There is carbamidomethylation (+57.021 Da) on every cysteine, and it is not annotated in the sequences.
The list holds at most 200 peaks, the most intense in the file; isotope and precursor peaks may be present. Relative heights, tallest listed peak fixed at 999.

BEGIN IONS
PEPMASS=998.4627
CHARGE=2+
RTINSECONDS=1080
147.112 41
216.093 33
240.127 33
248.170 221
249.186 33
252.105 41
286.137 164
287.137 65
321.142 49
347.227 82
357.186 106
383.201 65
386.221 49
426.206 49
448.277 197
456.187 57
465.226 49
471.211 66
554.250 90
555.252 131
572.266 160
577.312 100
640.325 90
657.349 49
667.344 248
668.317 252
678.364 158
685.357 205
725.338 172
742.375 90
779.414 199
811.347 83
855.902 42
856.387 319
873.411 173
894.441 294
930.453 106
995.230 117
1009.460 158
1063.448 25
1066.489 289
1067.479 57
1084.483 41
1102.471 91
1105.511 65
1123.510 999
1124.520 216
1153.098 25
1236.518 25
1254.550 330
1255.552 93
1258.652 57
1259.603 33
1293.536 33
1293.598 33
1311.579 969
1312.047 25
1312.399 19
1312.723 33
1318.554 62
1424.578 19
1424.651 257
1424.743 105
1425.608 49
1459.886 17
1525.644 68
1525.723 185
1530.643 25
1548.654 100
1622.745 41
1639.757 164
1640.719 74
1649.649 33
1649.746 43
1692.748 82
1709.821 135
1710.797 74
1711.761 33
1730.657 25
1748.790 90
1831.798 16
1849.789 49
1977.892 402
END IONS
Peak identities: 147.112 -> y1+ +K, 347.227 -> y3+ +VT, 448.277 -> y4+ +T, 577.312 -> y5+ +E, 678.364 -> y6+ +T, 779.414 -> y7+ +T, 894.441 -> y8+ +N[Deamidated], 1009.460 -> y9+ +D, 1066.489 -> y10+ +G, 1123.510 -> y11+ +G, 1254.550 -> y12+ +M, 1311.579 -> y13+ +G, 1424.651 -> y14+ +L, 1525.723 -> y15+ +T, 1639.757 -> y16+ +N, 1710.797 -> y17+ +A, 855.902 -> y17++, 286.137 -> b3+ +DAV, 471.211 -> b5+ +AN, 572.266 -> b6+ +T, 685.357 -> b7+ +L, 742.375 -> b8+ +G, 873.411 -> b9+ +M, 930.453 -> b10+ +G, 1102.471 -> b12+ +GD, 1318.554 -> b14+ +N[Deamidated]T, 1548.654 -> b16+ +TE, 1748.790 -> b18+ +TV, 1849.789 -> b19+ +T, 1105.511 -> y11-H2O+, 1236.518 -> y12-H2O+, 1293.536 -> y13-H2O+, 1622.745 -> y16-NH3+, 1692.748 -> y17-H2O+, 554.250 -> b6-H2O+, 667.344 -> b7-H2O+, 668.317 -> b7-NH3+, 725.338 -> b8-NH3+, 856.387 -> b9-NH3+, 1084.483 -> b12-H2O+, 1530.643 -> b16-H2O+, 1831.798 -> b19-H2O+, 287.137 -> int ANT, 1124.520 -> y11+ isotope, 1255.552 -> y12+ isotope
Proposed sequence: DAVANTLGMGGDN[Deamidated]TTETVTK
Confidence: 0.99
Could also be: none
Calculated mass: 1994.9103 Da | Bond coverage: 17 of 19 | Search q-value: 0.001 | Stretches of unproven order: D1-V3

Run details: Recorded for this sample: organism: Hordeum vulgare; material: seed embryo; extract: phosphopeptide enrichment (HAMMOC). The protease here was trypsin. The peptides were measured on TripleTOF 5600.